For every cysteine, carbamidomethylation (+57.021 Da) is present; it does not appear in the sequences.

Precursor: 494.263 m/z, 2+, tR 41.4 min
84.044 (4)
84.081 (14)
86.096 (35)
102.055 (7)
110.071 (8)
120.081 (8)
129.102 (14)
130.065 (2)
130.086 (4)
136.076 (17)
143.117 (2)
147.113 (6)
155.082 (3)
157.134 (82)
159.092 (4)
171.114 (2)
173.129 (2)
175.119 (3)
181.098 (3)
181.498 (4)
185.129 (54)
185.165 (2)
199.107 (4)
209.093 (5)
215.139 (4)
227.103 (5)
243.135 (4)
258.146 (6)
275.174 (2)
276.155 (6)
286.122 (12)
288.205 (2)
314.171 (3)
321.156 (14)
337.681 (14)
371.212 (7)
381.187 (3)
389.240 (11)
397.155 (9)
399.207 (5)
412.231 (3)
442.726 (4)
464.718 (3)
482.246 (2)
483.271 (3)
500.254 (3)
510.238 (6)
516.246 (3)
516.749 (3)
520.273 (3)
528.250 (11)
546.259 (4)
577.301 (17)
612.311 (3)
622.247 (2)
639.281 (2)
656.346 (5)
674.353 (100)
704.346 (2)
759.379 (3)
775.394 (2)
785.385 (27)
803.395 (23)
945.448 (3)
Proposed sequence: ALEPGMLEK
Confidence: confident, 99%
PTMs: none
Explained intensity: 77%
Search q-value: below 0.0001
Protein: Rhoptry protein, putative (TGME49_315210, S8G2G8)
Protein's organism: Toxoplasma gondii
Ion assignments: 84.044 -> imm. E-18, 84.081 -> imm. K-17, 86.096 -> imm. L/I, 102.055 -> imm. E, 129.102 -> y1-18, 130.086 -> y1-17, 147.113 -> y1, 155.082 -> PG internal, 157.134 -> a2, 185.129 -> b2, 199.107 -> EP-28 internal, 209.093 -> EP-18 internal, 215.139 -> LE-28 internal, 227.103 -> EP internal, 243.135 -> LE internal, 258.146 -> y2-18, 276.155 -> y2, 286.122 -> PGM internal, 314.171 -> b3, 337.681 -> y6^2, 389.240 -> y3, 399.207 -> PGML internal, 528.250 -> PGMLE internal, 577.301 -> y5, 656.346 -> y6-18, 674.353 -> y6, 785.385 -> y7-18, 803.395 -> y7
Probable second peptide in the scan: KSTVTTHEM[Oxidation]YTPEWFEAHQK (5+, m/z 494.03): 412.231 -> y3, 483.271 -> y4, 612.311 -> y5, 759.379 -> y6

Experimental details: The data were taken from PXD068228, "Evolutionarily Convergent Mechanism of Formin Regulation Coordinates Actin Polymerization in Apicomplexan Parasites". Sample organism: Toxoplasma gondii ME49. Experimental condition: strain: ME49; extract: in-gel tryptic digest. Protease: trypsin. Mass spectrometer: Orbitrap Eclipse.